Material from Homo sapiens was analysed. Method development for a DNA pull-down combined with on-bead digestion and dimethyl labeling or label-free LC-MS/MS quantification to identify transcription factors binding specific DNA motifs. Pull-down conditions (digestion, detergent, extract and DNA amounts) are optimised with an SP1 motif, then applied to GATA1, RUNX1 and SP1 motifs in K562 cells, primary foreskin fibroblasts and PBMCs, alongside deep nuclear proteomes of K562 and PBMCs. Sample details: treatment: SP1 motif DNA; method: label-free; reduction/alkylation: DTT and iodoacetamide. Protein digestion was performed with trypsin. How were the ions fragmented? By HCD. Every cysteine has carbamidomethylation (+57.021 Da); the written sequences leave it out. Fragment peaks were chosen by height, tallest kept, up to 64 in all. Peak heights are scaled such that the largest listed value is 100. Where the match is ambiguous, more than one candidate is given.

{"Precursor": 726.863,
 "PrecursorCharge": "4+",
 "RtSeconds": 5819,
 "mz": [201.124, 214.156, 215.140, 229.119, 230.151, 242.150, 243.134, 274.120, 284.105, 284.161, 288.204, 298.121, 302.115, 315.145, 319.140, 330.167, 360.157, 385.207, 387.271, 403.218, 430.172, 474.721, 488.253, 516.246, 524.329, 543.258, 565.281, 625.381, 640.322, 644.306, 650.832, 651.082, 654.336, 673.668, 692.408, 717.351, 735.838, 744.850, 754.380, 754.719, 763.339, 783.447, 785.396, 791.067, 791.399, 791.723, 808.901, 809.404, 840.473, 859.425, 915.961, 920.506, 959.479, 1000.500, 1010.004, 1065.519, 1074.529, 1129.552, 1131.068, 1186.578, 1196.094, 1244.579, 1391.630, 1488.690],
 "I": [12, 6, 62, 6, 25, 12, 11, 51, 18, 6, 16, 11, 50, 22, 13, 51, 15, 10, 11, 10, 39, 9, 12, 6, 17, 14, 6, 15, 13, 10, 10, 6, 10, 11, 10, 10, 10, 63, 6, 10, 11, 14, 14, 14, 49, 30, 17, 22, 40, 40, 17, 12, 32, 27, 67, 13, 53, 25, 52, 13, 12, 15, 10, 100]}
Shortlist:
* TLDWQLETSITKPFDECGGTTHVLR (very strong, 99%)
PTMs: only the fixed ones
Monoisotopic mass: 2903.4124 Da
Neutral mass: 2903.423 Da
Stretches of unproven order: T1-L2, L6-E7, G19-T20, L24-R25
Ion assignments:
m/z 288.204: y2
m/z 387.271: y3
m/z 524.329: y4
m/z 625.381: y5
m/z 783.447: y7
m/z 840.473: y8
m/z 1000.500: y9
m/z 1129.552: y10
m/z 565.281: y10^2
m/z 1244.579: y11
m/z 1391.630: y12
m/z 1488.690: y13
m/z 744.850: y13^2
m/z 808.901: y14^2
m/z 859.425: y15^2
m/z 915.961: y16^2
m/z 959.479: y17^2
m/z 1010.004: y18^2
m/z 673.668: y18^3
m/z 1131.068: y20^2
m/z 754.380: y20^3
m/z 215.140: b2
m/z 330.167: b3
m/z 516.246: b4
m/z 644.306: b5
m/z 735.838: y13-H2O^2
m/z 1065.519: y19-H2O^2
m/z 1186.578: y21-NH3^2
m/z 488.253: a4
m/z 201.124: SI internal
m/z 214.156: QL-CO internal
m/z 229.119: LD internal
m/z 230.151: TK internal
m/z 242.150: QL internal
m/z 243.134: LE internal
m/z 274.120: DW-CO internal
m/z 302.115: DW internal
m/z 315.145: WQ internal
m/z 360.157: PFD internal
m/z 403.218: TSIT internal
m/z 430.172: DWQ internal
m/z 543.258: LDWQ internal
m/z 754.719: y20^3 13C
m/z 809.404: y14^2 13C